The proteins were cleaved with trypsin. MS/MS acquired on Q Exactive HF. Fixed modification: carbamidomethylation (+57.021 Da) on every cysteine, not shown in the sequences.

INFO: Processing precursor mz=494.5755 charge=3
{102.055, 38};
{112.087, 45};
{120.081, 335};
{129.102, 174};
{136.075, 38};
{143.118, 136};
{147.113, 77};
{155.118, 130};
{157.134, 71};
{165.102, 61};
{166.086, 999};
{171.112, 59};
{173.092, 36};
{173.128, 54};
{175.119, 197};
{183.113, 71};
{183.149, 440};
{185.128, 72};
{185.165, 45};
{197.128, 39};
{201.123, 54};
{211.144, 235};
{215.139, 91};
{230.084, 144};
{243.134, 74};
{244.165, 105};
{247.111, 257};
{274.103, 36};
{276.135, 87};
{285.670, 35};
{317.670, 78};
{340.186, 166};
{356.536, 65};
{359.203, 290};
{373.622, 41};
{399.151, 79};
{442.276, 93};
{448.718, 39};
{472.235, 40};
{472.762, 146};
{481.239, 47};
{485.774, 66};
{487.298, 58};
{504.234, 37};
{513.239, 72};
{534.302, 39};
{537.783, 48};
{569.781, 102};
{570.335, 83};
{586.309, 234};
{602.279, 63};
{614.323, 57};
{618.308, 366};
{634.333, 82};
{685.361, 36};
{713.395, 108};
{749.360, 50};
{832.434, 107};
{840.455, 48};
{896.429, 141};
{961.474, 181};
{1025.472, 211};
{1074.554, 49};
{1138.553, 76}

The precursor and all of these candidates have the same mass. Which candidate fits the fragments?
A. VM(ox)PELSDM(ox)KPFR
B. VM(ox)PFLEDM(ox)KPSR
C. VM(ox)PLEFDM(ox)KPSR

Pick C, VM(ox)PLEFDM(ox)KPSR.

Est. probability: 0.99
Ions assigned: y10^2 618.308; imm. F 120.081; y3 359.203; b2 247.111; y10-CH4SO^2 586.309; y8 1025.472; y1 175.119; y8-CH4SO 961.474; internal PLE 340.186; y7 896.429; y7-CH4SO 832.434; y9^2 569.781; y5-CH4SO 570.335; y5 634.333; y5^2 317.670; y9 1138.553; y8^2 513.239; b2-CH4SO 183.113; b10-NH3^2 602.279; y4 487.298; y6 749.360; y9-CH4SO 1074.554; y9-CH4SO^2 537.783; y8-CH4SO^2 481.239; imm. R-NH3 112.087; y7^2 448.718; imm. E 102.055; y8-H2O^2 504.234; y6-CH4SO 685.361; y5-CH4SO^2 285.670